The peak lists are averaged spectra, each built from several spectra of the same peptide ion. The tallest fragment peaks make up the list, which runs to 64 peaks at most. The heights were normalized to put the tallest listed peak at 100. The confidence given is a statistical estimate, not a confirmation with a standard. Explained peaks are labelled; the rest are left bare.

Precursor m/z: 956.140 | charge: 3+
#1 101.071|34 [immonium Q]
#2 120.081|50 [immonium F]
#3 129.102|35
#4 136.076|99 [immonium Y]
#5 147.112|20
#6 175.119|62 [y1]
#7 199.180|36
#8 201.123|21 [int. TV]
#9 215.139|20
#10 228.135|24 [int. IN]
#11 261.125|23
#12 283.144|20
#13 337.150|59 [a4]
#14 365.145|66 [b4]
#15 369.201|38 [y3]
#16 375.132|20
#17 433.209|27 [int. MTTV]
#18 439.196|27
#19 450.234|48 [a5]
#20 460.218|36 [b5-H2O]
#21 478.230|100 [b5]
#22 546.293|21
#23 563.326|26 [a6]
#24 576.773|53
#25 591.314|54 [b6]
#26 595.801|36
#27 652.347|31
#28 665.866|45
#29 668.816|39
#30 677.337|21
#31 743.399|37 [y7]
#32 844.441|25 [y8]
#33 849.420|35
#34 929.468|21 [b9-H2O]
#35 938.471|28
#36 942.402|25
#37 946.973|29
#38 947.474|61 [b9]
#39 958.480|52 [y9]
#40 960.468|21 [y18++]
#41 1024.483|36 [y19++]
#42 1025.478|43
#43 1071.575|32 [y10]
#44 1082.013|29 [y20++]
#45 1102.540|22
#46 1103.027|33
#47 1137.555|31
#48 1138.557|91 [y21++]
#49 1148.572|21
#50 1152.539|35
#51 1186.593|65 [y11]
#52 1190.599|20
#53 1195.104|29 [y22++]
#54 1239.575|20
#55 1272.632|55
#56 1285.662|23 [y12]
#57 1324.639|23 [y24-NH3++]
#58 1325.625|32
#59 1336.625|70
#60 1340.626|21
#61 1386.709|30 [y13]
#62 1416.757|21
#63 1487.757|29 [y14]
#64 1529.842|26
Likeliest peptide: SGGYLIIDQTEAMTTVDINTGAFVGHR
P(correct): 0.99
Monoisotopic mass: 2865.3967 Da
Matched intensity: 57%
Source protein: Ribonuclease G (rng, P0A9J0)
Order taken from the database: S1-Y4, T10-M13, G21-V24, G25-H26

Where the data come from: The sample originates from Escherichia coli. The fragmentation method was HCD.